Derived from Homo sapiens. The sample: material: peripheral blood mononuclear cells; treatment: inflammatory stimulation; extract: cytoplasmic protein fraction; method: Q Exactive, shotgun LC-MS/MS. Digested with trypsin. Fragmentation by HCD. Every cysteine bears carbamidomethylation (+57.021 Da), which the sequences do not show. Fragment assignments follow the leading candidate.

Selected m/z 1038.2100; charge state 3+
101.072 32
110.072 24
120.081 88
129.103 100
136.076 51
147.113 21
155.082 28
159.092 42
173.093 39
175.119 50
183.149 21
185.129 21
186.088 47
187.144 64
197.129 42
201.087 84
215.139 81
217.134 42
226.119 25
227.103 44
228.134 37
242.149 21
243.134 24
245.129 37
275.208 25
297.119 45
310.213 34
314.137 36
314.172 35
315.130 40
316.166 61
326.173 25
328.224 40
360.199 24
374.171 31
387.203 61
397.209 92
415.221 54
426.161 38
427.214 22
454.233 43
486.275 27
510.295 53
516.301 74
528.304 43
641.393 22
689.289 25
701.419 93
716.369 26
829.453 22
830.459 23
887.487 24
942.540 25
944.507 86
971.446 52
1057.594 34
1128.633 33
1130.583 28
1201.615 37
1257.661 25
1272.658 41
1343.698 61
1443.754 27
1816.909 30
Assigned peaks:
- 101.07: imm. Q
- 120.08: imm. F
- 129.10: y1-H2O
- 147.11: y1
- 159.09: imm. W
- 173.09: a2
- 201.09: b2
- 228.13: internal LGG
- 242.15: internal ALG
- 275.21: y2
- 297.12: internal GQE-H2O
- 310.21: internal ITL-H2O
- 314.14: internal EPS
- 314.17: b3
- 315.13: internal GQE
- 328.22: internal ITL
- 374.17: internal PEF
- 397.21: b4-H2O
- 415.22: b4
- 510.30: b5-H2O
- 528.30: b5
- 641.39: b6
- 701.42: y6
- 830.46: y7
- 887.49: y8
- 944.51: y9
- 1057.59: y10
- 1128.63: y11
- 1257.66: y12
- 1443.75: y13
- 1816.91: y16
Potential peptides:
1) AEITLLVQGQELPEFWEALGGEPSEIKK picked at isotope +1 - outside chance, 35%
2) AEITLLVQGQ(+0.98)ELPEFWEALGGEPSEIKK - outside chance, 25%
3) AEITLLVQ(+0.98)GQELPEFWEALGGEPSEIKK - outside chance, 25%
Taxon: Homo sapiens